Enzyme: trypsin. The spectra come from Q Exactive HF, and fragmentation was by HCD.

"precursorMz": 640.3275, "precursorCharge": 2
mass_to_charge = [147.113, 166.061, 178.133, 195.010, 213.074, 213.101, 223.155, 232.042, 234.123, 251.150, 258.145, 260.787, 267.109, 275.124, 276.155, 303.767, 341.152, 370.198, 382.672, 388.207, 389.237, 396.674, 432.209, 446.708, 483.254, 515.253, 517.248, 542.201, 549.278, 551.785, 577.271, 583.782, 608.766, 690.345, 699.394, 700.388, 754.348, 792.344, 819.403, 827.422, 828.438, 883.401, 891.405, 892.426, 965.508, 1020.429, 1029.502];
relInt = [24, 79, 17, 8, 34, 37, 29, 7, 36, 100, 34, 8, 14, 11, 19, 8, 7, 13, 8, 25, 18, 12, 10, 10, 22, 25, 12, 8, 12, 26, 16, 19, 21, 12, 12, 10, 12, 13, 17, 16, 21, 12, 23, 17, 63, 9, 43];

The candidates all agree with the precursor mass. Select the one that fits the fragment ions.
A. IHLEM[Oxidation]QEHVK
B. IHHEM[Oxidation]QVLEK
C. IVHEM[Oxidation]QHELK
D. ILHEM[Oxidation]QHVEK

B, IHHEM[Oxidation]QVLEK.

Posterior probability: 99%
Marked peaks: 147.113 -> y1 | 223.155 -> a2 | 251.150 -> b2 | 258.145 -> y2-H2O | 267.109 -> int. HE | 275.124 -> int. HH | 276.155 -> y2 | 370.198 -> b3-H2O | 388.207 -> b3 | 389.237 -> y3 | 396.674 -> b6++ | 483.254 -> y8-CH4SO++ | 515.253 -> y8++ | 517.248 -> b4 | 542.201 -> int. HEM[Oxidation]Q | 551.785 -> y9-CH4SO++ | 583.782 -> y9++ | 792.344 -> b6 | 828.438 -> y7-CH4SO | 891.405 -> b7 | 1029.502 -> y8